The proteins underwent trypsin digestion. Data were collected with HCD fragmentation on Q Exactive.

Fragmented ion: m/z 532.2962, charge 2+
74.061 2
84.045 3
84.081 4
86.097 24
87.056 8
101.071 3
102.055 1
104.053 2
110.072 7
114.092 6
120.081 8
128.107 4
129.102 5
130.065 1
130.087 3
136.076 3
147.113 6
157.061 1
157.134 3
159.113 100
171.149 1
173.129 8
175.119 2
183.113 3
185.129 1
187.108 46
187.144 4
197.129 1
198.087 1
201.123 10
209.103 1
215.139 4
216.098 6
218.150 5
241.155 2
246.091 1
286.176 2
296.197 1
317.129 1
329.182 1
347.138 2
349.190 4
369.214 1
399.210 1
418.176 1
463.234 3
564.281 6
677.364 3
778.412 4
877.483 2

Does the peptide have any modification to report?
None.

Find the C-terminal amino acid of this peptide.
Lysine (K).

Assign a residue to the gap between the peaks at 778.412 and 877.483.
The spacing comes out at 99.071. That corresponds to valine (V), residue mass 99.068.

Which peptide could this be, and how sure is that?
SVVTITNMAK [very strong, 99%]

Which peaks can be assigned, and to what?
a_2 at 159.113; b_2 at 187.108; Imm-L/I at 86.097; y_2-NH3 at 201.123; Imm-N at 87.056; internal TN at 216.098; y_1 at 147.113; y_5 at 564.281; y_1-H2O at 129.102; y_2 at 218.150; Imm-K-NH3 at 84.081; internal TI-CO at 187.144; y_3 at 349.190; internal TI at 215.139; y_7 at 778.412; y_6 at 677.364; y_4 at 463.234; y_1-NH3 at 130.087; Imm-M at 104.053; internal TNM at 347.138; b_3 at 286.176; Imm-T at 74.061; y_8 at 877.483; internal NM at 246.091; internal TN-H2O at 198.087; internal ITN at 329.182; b_4-H2O at 369.214; internal TI-H2O at 197.129; internal NMA at 317.129; internal TNMA at 418.176